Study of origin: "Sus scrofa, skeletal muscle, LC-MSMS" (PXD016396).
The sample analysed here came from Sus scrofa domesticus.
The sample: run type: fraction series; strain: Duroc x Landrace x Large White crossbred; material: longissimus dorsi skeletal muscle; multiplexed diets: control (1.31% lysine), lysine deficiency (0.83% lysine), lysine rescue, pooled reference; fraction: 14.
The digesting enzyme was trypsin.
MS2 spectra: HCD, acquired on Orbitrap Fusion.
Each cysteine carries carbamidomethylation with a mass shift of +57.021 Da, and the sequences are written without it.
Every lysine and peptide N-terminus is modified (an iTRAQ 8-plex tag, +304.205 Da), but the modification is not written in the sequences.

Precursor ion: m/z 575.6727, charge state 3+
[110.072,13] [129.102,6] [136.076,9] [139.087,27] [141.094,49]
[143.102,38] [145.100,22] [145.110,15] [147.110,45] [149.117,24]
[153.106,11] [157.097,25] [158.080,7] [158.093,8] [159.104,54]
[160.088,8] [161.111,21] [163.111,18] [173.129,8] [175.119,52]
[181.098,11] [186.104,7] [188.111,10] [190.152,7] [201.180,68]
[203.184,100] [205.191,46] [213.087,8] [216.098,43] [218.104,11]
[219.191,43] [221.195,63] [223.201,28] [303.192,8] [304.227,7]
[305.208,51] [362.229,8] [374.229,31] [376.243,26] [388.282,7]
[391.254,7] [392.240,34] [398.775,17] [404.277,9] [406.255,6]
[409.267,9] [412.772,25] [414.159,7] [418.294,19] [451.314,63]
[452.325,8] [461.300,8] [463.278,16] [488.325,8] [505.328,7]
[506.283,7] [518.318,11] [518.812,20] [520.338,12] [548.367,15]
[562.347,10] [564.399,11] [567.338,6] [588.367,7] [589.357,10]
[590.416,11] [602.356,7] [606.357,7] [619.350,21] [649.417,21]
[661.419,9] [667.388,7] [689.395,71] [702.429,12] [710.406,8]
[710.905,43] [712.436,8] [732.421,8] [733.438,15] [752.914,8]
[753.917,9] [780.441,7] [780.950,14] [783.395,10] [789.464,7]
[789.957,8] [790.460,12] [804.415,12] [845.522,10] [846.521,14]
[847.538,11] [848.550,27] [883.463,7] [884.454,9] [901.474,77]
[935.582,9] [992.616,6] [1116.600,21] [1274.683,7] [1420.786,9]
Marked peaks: y1 +R 175.119; y4 +LSI 488.325; y5 +N 602.356; y6 +S 689.395; y7 +D 804.415; y8 +P 901.474; y9^2+ +K 667.388; b1 +S 392.240; b2^2+ +K 412.772; b3^2+ +P 461.300; b4^2+ +D 518.812; b6^2+ +SN 619.350; y1-NH3 158.093; y8-H2O 883.463; y8-NH3 884.454; b8-NH3 1420.786; b8-H2O^2+ 710.406; b8-NH3^2+ 710.905; int. PDSN 414.159
Best candidate: SKPDSNLSIR
Match confidence: very high, 99%
Theoretical neutral mass: 1724.0042 Da
Precursor mass error: -4.6 ppm
Share of listed intensity explained: 22%
Bonds covered: 7 of 9
Termini: one end was not made by the enzyme
Residues whose order the peaks leave open: L7-I9